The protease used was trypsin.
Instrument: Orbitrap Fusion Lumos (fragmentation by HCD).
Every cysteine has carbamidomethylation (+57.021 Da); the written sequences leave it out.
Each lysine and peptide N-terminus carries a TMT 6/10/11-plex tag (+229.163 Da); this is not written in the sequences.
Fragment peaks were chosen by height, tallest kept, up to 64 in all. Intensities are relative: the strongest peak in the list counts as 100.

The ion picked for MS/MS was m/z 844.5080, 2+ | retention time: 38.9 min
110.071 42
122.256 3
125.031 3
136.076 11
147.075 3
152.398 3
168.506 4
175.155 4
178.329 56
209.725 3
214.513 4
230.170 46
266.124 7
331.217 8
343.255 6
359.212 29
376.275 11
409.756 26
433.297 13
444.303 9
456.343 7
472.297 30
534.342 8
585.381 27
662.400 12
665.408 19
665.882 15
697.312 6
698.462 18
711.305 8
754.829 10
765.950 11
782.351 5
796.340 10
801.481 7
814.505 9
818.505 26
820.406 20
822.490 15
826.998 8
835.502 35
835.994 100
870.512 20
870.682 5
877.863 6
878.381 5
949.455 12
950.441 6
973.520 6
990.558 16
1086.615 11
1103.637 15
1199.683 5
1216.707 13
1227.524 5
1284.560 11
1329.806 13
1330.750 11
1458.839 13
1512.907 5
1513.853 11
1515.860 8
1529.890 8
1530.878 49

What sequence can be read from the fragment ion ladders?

For precursor m/z 844.5080 and charge 2+: neutral mass 1687.001 Da.

From the C-terminus, the y series, with water plus one proton (19.018) as its origin:
y1 376.275: +357.257 = K(+229.16)
y2 433.297: +57.022 = G
y3 534.342: +101.045 = T
y4 662.400: +128.058 = Q
y5 818.505: +156.105 = R
y7 990.558: +172.053 = a mass that would fit D + G
y8 1103.637: +113.079 = L/I
y10 1329.806: +226.169 = a gap consistent with L/I + L/I
The whole peptide (MH+) lies 358.20 above the last y ion, matching E with the terminal +229.16

b ions read from the N-terminal end; the starting point is a proton (1.007):
b1 359.212: +358.205 = E with the terminal +229.16
b2 472.297: +113.085 = L/I
b3 585.381: +113.084 = L/I
b4 698.462: +113.081 = L/I
b6 870.512: +172.050 = a mass that would fit D + G

From these steps alone: ELLL[172.050 Da]RQTGK. L is written for L/I.

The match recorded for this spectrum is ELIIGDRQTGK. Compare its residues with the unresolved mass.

172.050: GD, 172.048 by calculation
Its calculated mass is 1687.003 Da, and the precursor gives 1687.001.

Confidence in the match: confident
Assigned peaks:
- 835.994: parent-NH3²⁺
- 230.170: whole tag
- 835.502: parent-H2O²⁺
- 472.297: b2
- 359.212: b1
- 585.381: b3
- 409.756: y5²⁺
- 818.505: y5
- 870.512: b6
- 665.408: y10²⁺
- 698.462: b4
- 990.558: y7
- 1103.637: y8
- 1329.806: y10
- 433.297: y2
- 662.400: y4
- 1086.615: y8-NH3
- 376.275: y1
- 444.303: a2
- 331.217: a1
- 534.342: y3
- 801.481: y5-NH3
- 973.520: y7-NH3
- 1199.683: y9-NH3